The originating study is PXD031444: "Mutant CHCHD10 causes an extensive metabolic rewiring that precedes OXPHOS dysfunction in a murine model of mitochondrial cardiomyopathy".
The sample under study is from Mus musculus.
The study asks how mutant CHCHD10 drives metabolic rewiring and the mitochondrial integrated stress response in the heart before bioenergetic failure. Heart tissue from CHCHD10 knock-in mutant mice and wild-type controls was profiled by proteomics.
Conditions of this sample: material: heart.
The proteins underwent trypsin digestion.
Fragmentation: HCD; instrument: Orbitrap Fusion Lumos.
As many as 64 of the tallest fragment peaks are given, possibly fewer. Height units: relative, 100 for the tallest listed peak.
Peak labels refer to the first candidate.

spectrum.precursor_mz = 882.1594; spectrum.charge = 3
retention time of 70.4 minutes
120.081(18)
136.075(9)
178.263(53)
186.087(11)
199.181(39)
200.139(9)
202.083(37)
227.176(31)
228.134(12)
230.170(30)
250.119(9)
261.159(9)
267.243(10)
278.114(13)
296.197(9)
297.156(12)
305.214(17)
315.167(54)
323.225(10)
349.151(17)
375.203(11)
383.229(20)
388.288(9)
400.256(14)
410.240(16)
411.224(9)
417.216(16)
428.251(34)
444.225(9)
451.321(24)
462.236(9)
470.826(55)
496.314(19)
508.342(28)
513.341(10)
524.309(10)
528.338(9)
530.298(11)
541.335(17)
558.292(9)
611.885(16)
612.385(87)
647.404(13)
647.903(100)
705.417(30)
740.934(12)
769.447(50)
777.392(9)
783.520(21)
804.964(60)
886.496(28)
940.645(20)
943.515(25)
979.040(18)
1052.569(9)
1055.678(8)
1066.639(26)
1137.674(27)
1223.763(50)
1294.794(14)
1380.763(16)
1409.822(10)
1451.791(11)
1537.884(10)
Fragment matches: y1 +K[TMTpro] = 451.321, y2 +G = 508.342, y3 +K[TMTpro] = 940.645, y3^2+ = 470.826, y4 +D = 1055.678, y4^2+ = 528.338, y6 +PA = 1223.763, y6^2+ = 612.385, y7 +A = 1294.794, y7^2+ = 647.903, y8 +D = 1409.822, y8^2+ = 705.417, y9^2+ +A = 740.934, y10 +G = 1537.884, y10^2+ = 769.447, y11^2+ +A = 804.964, y12^2+ +Y = 886.496, y13^2+ +N = 943.515, y14^2+ +A = 979.040, y15^2+ +F = 1052.569, b2 +LL = 227.176, b4 +SN = 428.251, b5 +L = 541.335, b3-18 = 296.197, b4-18 = 410.240, b4-17 = 411.224, b5-17 = 524.309, a2 = 199.181, a4 = 400.256, a5 = 513.341, internal AN = 186.087, internal NL-28 = 200.139, internal SN = 202.083, internal NL = 228.134, internal NY-28 = 250.119, internal LF = 261.159, internal NY = 278.114, internal LSN-18 = 297.156, internal LSN = 315.167, internal ANY = 349.151, internal NLF = 375.203, internal SNLF = 462.236, immonium F = 120.081, immonium Y = 136.075, whole tag = 305.214
Peptide call: LLSNLFANYAGADAPADK[TMTpro]GK[TMTpro], probability 99%
Calculated mass: 2643.4517 Da
Intensity explained: 76%
Backbone bonds with an ion: 16 of 19
From protein: Myosin-7 (Myh7, Q91Z83)